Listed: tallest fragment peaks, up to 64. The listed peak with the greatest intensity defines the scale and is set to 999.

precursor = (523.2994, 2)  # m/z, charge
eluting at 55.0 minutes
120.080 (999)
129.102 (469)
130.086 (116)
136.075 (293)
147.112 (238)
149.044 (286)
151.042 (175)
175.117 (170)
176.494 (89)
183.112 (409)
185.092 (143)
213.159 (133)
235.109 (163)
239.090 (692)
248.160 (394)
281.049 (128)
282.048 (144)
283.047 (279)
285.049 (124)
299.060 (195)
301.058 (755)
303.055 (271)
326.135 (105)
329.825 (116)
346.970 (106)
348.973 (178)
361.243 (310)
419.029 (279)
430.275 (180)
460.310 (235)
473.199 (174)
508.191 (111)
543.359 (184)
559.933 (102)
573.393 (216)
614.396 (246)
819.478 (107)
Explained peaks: [(147.112, "y1"), (248.160, "y2"), (361.243, "y3"), (460.310, "y4"), (573.393, "y5"), (326.135, "b3"), (473.199, "b4"), (129.102, "y1-H2O"), (130.086, "y1-NH3"), (183.112, "a2"), (120.080, "imm F")]
ID: [-17.0265]-QVDFLVITK
Chance of being right: 99%
Lower-ranked matches: none
PTMs: cyclisation to pyroglutamate on the N-terminus
Chemical formula: C50H80N10O14
Mass error: -1.2 ppm
Intensity explained: 39%
Bond coverage: 6 of 8
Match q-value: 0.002
Measured neutral mass: 1044.584 Da

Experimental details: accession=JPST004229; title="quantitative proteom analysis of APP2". The material is from Arabidopsis thaliana. Proteins were proteolysed with trypsin. Peptides were fragmented with HCD and the spectra were recorded on Orbitrap Exploris 480.